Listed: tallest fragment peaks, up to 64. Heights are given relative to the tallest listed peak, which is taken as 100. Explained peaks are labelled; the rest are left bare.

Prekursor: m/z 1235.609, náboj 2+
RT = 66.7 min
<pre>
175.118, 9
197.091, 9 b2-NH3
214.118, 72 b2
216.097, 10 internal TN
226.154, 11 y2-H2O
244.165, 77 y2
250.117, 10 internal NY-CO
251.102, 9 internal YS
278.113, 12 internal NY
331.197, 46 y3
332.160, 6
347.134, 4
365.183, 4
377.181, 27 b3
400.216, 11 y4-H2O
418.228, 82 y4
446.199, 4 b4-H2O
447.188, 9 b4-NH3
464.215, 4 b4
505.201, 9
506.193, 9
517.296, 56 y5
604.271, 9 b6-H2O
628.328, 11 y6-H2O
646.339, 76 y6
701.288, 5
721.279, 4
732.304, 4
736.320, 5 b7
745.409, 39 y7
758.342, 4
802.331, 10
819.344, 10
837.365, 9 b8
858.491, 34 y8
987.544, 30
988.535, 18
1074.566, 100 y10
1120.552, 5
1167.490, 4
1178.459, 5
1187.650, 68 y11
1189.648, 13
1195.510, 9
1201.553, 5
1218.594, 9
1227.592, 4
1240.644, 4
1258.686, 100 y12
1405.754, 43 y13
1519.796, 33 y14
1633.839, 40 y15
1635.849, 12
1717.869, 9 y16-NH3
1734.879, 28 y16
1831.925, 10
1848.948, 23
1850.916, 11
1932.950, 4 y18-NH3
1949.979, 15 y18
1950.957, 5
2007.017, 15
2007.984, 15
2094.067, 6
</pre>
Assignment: VNYSGTNTNNFALSELVEVSSPK 0.99
Modifications: none | Molecular formula: C107H168N28O39 | Calculated mass: 2469.2023 Da | Intensity explained: 79% | Bonds covered: 18 of 22 | Source protein: Photosystem I reaction center subunit IV (psaE, A0T0F3) | Position in protein: 43-65 | Observed mass: 2469.203 Da | Residues whose order the peaks leave open: V1-N2, T6-N7, S14-E15, P22-K23

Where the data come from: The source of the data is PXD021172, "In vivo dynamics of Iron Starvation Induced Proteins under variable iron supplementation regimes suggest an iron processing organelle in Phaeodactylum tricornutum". The sample was obtained from Phaeodactylum tricornutum. Experimental condition: material: cells. Peptides were produced with trypsin as the protease. The peptides were measured on Q Exactive Plus.